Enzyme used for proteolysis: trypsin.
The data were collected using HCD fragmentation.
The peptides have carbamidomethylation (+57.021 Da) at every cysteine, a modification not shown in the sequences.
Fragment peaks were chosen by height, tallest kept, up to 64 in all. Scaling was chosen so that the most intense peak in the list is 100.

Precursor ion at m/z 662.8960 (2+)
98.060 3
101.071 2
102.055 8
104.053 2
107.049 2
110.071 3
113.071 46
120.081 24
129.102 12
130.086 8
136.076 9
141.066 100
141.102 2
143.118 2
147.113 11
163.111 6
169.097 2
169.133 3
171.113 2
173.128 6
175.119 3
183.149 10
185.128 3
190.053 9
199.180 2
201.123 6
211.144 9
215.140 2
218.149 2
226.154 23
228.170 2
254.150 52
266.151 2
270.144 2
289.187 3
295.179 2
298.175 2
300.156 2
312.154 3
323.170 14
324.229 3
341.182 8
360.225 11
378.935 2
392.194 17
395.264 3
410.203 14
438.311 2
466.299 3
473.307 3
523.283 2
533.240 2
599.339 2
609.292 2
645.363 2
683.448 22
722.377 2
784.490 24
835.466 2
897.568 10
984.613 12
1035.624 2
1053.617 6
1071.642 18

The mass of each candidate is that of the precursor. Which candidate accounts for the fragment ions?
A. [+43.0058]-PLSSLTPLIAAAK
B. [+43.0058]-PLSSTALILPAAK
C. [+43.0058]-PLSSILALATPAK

A, [+43.0058]-PLSSLTPLIAAAK. Matched b and y ions stand at 13 for A, 9 for B and 9 for C.

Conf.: 99%
Annotation: 147.11 y(1) +K; 218.15 y(2) +A; 289.19 y(3) +A; 360.23 y(4) +A; 473.31 y(5) +I; 683.45 y(7) +PL; 784.49 y(8) +T; 897.57 y(9) +L; 984.61 y(10) +S; 1071.64 y(11) +S; 141.07 b(1) +[+43.0058]-P; 254.15 b(2) +L; 341.18 b(3) +S; 129.10 y(1)-18; 130.09 y(1)-17; 201.12 y(2)-17; 1053.62 y(11)-18; 323.17 b(3)-18; 410.20 b(4)-18; 523.28 b(5)-18; 113.07 a(1); 226.15 a(2); 183.15 int PL-28; 185.13 int IA; 211.14 int PL; 215.14 int LT; 324.23 int PLI; 395.26 int PLIA; 466.30 int PLIAA